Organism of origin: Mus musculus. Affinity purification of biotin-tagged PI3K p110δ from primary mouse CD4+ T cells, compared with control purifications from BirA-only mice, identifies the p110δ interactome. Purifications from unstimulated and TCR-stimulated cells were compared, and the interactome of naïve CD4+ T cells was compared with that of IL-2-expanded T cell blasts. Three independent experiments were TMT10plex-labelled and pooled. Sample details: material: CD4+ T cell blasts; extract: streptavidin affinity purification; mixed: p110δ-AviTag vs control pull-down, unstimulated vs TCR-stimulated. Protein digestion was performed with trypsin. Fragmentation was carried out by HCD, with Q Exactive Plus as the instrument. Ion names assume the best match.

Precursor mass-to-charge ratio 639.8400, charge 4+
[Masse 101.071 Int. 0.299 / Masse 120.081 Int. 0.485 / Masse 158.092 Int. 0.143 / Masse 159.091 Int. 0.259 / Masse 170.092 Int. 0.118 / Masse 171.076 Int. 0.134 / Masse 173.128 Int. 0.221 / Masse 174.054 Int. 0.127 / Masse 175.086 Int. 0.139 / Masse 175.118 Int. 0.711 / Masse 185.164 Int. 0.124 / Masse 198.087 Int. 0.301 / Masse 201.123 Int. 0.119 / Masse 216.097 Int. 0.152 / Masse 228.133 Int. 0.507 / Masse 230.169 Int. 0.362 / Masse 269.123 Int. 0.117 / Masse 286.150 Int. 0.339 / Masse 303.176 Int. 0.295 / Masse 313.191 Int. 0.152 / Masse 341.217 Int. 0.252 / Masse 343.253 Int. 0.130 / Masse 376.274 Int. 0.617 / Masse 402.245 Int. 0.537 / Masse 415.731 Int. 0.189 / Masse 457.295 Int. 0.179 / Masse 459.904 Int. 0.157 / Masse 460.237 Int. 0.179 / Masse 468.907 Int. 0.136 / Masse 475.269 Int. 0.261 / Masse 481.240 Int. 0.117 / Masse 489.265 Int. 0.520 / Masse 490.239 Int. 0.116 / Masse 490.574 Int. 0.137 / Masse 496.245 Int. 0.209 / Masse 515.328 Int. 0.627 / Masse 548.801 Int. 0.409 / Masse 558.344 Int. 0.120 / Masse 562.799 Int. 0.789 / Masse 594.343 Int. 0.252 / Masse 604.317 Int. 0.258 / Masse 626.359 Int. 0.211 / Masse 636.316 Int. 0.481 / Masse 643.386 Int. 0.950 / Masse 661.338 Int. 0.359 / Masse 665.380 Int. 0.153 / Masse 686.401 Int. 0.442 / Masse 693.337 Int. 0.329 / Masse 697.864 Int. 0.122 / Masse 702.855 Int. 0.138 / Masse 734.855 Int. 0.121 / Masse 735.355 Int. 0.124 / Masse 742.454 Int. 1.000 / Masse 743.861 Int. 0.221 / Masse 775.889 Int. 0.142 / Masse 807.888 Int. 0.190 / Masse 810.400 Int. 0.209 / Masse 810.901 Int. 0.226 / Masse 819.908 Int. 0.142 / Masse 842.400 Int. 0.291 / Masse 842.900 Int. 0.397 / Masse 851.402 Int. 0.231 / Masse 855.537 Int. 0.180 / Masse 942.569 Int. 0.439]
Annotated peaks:
| m/z | ion |
|---|---|
| 742.45 | y6 |
| 643.39 | y5 |
| 562.80 | b7^2+ |
| 175.12 | y1 |
| 515.33 | y4 |
| 402.25 | y3 |
| 489.27 | b6^2+ |
| 228.13 | internal VQ |
| 120.08 | F immonium |
| 636.32 | b8^2+ |
| 942.57 | y8 |
| 842.90 | b12-NH3^2+ |
| 230.17 | tag ion |
| 286.15 | y2-NH3 |
| 693.34 | b9^2+ |
| 198.09 | internal NT-H2O |
| 101.07 | Q immonium |
| 303.18 | y2 |
| 842.40 | b12-H2O^2+ |
| 341.22 | internal IVQ |
| 851.40 | b12^2+ |
| 173.13 | internal SI-CO |
| 743.86 | b10^2+ |
| 626.36 | y5-NH3 |
| 807.89 | b11^2+ |
| 415.73 | b5^2+ |
| 855.54 | y7 |
| 216.10 | internal NT |
| 158.09 | y1-NH3 |
| 735.36 | b10-H2O^2+ iso1 |
| 734.86 | b10-H2O^2+ |
| 201.12 | internal SI |
Peptide candidates:
  [TMT6plex]-SEREVFFM[Oxidation]NTQSIVQLVQR: confident, 99%
Modifications: a TMT 6/10/11-plex tag on the N-terminus and oxidation on M8
Monoisotopic mass: 2555.3369 Da
Share of listed intensity explained: 65%
Cleavages seen: 14 of 18
Taxon: Mus musculus
Observed mass: 2555.331 Da
Residues the ladder does not order: S1-V5